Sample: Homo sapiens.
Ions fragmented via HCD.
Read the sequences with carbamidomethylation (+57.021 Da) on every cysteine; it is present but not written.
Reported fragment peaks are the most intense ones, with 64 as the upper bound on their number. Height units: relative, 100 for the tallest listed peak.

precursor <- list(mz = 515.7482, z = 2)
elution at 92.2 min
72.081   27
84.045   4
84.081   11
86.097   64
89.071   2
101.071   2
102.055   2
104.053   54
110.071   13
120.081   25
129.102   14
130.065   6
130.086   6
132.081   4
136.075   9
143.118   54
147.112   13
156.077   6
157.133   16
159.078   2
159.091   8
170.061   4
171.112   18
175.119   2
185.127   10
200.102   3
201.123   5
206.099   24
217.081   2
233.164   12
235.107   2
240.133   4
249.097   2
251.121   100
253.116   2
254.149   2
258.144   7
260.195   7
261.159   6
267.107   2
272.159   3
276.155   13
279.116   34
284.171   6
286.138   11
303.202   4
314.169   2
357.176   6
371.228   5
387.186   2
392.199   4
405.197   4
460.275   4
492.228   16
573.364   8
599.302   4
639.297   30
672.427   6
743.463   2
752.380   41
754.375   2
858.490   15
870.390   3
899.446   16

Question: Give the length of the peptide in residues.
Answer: 8 residues in total.

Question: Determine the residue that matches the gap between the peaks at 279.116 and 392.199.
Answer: The step is 113.083; leucine or isoleucine (L/I) has residue mass 113.084 and matches it.

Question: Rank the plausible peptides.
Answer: MFIFSEEK
Reliability: 0.99

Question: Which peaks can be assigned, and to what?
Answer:
Imm-E-H2O	84.045
Imm-K-NH3	84.081
Imm-L/I	86.097
Imm-E	102.055
Imm-M	104.053
Imm-F	120.081
y1-H2O	129.102
y1-NH3	130.086
y1	147.112
int. SE	217.081
int. FI-CO	233.164
int. FS	235.107
a2	251.121
y2-H2O	258.144
int. FI	261.159
y2	276.155
b2	279.116
y3-H2O	387.186
b3	392.199
y3	405.197
y4	492.228
y5	639.297
y6	752.380
y7	899.446